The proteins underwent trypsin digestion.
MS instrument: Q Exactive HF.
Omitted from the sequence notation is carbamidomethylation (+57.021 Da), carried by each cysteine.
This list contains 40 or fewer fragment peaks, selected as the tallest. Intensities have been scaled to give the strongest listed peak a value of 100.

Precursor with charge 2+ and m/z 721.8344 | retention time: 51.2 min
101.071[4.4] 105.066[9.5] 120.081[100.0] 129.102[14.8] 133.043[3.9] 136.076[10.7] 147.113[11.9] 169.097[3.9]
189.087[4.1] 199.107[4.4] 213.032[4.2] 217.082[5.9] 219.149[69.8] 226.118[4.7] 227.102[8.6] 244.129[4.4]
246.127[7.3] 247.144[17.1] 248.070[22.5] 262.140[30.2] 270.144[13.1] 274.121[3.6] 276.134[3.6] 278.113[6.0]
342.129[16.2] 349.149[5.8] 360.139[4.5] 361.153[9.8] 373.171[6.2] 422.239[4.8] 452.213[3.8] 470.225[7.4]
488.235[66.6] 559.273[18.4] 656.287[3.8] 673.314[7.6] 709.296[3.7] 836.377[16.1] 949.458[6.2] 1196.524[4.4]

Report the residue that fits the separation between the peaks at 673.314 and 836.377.
A gap of 163.063 fits tyrosine (Y), residue mass 163.063.

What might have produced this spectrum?
1. FVSCIYNAPEDK, very strong, 99%

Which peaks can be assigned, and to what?
ion	m/z
imm(F)	120.081
y1-18	129.102
imm(C(cam))	133.043
imm(Y)	136.076
y1	147.113
internal AP	169.097
internal PE-28	199.107
a2	219.149
internal PE	227.102
y2-18	244.129
internal CI-28	246.127
b2	247.144
internal SC	248.070
y2	262.140
internal CI	274.121
internal YN	278.113
internal PED	342.129
internal YNA	349.149
internal SCI	361.153
y3-18	373.171
y4-18	470.225
y4	488.235
y5	559.273
y6-17	656.287
y6	673.314
y7	836.377
y8	949.458
y10	1196.524

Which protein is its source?
ATP phosphoribosyltransferase (HIS1, P00498), residues 225 to 236.

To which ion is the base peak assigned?
The ion imm(F) accounts for m/z 120.081: the immonium ion of phenylalanine.

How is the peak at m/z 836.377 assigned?
m/z 836.377 is identified as y7, representing the last 7 residues (YNAPEDK), charge 1+.